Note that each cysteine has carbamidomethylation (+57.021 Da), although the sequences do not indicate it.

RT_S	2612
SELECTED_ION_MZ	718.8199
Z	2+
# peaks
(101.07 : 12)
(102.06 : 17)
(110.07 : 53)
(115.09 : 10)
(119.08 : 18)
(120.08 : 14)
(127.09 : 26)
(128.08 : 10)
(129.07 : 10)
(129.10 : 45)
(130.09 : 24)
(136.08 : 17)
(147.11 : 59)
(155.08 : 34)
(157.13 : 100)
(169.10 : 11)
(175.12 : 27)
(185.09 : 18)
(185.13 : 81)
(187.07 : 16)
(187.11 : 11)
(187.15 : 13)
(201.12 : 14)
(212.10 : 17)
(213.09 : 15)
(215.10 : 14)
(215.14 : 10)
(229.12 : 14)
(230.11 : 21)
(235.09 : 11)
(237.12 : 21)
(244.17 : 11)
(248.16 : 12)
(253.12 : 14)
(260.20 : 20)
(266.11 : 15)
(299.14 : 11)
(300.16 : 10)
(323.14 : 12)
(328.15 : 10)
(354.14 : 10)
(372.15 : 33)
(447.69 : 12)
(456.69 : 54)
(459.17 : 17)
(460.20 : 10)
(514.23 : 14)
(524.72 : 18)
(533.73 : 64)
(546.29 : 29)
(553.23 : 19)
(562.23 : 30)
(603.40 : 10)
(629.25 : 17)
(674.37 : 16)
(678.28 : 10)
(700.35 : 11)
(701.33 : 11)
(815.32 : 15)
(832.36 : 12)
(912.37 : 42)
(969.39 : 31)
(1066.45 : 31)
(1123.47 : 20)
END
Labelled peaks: 235.09 is y2+ +SE, 372.15 is y3+ +H, 514.23 is y5+ +AA, 629.25 is y6+ +D, 815.32 is y8+ +GE, 912.37 is y9+ +P, 456.69 is y9++, 969.39 is y10+ +G, 1066.45 is y11+ +P, 533.73 is y11++, 1123.47 is y12+ +G, 562.23 is y12++, 185.13 is b2+ +AL, 354.14 is y3-H2O+, 447.69 is y9-H2O++, 524.72 is y11-H2O++, 553.23 is y12-H2O++, 157.13 is a2+, 127.09 is int. GP-CO, 155.08 is int. GP, 187.07 is int. EG, 212.10 is int. GPG, 300.16 is int. LEG, 102.06 is immonium E, 110.07 is immonium H
ID: ALEGPGPGEDAAHSE
Assignment confidence: firm
Not ruled out: none close
Formula: C59H89N17O25
Explained intensity: 55%
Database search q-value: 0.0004
Source protein: V-type proton ATPase subunit D (vha-14, P34462)
Specificity: one end was not made by the enzyme
Residues the ladder does not order: A1-L2, G8-E9, S14-E15

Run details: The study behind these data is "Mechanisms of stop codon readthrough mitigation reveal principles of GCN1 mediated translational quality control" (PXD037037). The study's record names Caenorhabditis elegans and Homo sapiens. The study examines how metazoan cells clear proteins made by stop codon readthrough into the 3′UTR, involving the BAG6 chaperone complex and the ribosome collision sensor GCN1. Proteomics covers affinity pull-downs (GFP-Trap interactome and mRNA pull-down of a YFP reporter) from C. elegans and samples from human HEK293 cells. Digestion enzyme: trypsin. These are HCD spectra acquired on Q Exactive HF.